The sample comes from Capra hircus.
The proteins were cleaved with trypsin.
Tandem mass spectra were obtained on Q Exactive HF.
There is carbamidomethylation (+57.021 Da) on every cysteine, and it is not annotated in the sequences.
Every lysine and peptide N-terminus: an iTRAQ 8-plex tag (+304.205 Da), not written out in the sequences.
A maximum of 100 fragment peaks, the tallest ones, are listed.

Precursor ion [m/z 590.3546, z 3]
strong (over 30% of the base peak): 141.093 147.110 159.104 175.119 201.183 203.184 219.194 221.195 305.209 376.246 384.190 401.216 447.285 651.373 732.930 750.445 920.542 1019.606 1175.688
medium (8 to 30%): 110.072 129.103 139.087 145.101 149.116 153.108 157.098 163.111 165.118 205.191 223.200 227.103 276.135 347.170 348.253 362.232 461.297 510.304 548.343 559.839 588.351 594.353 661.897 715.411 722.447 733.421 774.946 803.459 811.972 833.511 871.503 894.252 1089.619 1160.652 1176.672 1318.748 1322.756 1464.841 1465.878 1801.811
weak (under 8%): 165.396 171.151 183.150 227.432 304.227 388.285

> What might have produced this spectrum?
AAFGVVSKPER (confident, 99%)

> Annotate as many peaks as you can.
175.12 is y_1; 401.22 is y_3; 833.51 is y_4; 920.54 is y_5; 1019.61 is y_6; 510.30 is y_6²⁺; 559.84 is y_7²⁺; 1175.69 is y_8; 588.35 is y_8²⁺; 1322.76 is y_9; 661.90 is y_9²⁺; 376.25 is b_1; 447.29 is b_2; 594.35 is b_3; 651.37 is b_4; 750.45 is b_5; 1465.88 is b_9; 384.19 is y_3-NH3; 348.25 is a_1; 722.45 is a_5; 129.10 is int. GV-CO; 157.10 is int. GV; 227.10 is int. PE; 276.14 is int. AFG; 305.21 is tag ion